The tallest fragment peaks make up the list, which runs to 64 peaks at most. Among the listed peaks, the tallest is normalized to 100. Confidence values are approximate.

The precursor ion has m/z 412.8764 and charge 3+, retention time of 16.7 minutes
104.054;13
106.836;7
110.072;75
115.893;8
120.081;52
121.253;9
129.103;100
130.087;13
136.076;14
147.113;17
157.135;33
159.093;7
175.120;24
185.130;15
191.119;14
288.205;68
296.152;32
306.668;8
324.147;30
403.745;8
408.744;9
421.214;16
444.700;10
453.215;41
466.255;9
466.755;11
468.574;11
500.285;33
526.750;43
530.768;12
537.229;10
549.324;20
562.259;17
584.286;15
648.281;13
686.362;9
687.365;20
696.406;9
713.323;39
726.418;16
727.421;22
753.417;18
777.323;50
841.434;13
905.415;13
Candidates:
1. LAFKEM[Oxidation]YYR [99%]
Mods: oxidation on M6
Formula: C58H85N13O15S
Theoretical neutral mass: 1235.6009 Da
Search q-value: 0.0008
Order not shown by the fragments: M6-Y8
Matched peaks:
- immonium M, 104.054
- immonium F, 120.081
- immonium Y, 136.076
- a2, 157.135
- y1, 175.120
- b2, 185.130
- y6-CH4SO(2+), 421.214
- y6-NH3(2+), 444.700
- y6(2+), 453.215
- y7(2+), 526.750
- y8(2+), 562.259
- y4-CH4SO, 584.286
- y4, 648.281
- y5-CH4SO, 713.323
- y5, 777.323
- y6, 905.415

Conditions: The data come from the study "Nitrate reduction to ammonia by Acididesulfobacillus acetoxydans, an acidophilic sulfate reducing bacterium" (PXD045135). Biological source: Acididesulfobacillus acetoxydans. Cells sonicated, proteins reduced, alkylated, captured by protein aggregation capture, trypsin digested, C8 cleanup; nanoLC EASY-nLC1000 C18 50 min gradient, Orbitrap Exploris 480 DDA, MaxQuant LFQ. Conditions of this sample: strain: DSM 29876; material: cells; medium: anoxic basal medium with glycerol and yeast extract; time: mid-exponential phase; treatment: nitrate as electron acceptor (20 mM nitrate). Enzymatic digestion was performed using trypsin. MS instrument: Orbitrap Exploris 480 | fragmentation: HCD.